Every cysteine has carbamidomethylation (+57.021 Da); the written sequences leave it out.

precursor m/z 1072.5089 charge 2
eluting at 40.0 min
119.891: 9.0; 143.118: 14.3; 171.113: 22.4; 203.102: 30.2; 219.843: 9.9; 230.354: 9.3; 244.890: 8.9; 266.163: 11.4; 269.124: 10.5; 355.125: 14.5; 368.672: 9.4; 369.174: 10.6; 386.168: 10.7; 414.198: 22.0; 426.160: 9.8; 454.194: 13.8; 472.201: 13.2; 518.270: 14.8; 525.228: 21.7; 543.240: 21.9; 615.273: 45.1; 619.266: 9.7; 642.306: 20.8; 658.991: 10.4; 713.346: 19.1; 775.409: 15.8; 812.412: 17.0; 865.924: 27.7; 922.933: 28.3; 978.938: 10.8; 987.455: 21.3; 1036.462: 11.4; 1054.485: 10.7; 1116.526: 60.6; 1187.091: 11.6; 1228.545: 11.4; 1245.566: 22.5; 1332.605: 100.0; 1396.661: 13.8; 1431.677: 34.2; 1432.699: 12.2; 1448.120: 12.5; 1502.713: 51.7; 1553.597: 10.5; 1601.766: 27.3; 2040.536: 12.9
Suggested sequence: AVEN[+0.9840]GAVAVSEPEDKEWGQK, 0.55
Neutral mass: 2143.003 Da
Assigned peaks:
a2: 143.118
b2: 171.113
b5-H2O: 454.194
b5: 472.201
y4: 518.270
b6-H2O: 525.228
b6: 543.240
b7: 642.306
b8: 713.346
y6: 775.409
b9: 812.412
y17++: 922.933
y18-NH3++: 978.938
y18++: 987.455
y9: 1116.526
y10-NH3: 1228.545
y10: 1245.566
y11: 1332.605
y12: 1431.677
y13: 1502.713
y14: 1601.766

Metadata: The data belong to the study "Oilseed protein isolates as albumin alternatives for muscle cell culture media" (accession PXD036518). The study tests bulk oilseed protein isolates from rapeseed, cottonseed and soybean as cheap replacements for recombinant albumin in serum-free media for bovine muscle stem cells. The isolates were characterized by shotgun proteomics to relate their protein composition to their function in culture. The digesting enzyme was trypsin. Recorded with HCD fragmentation (instrument: Orbitrap Exploris 480).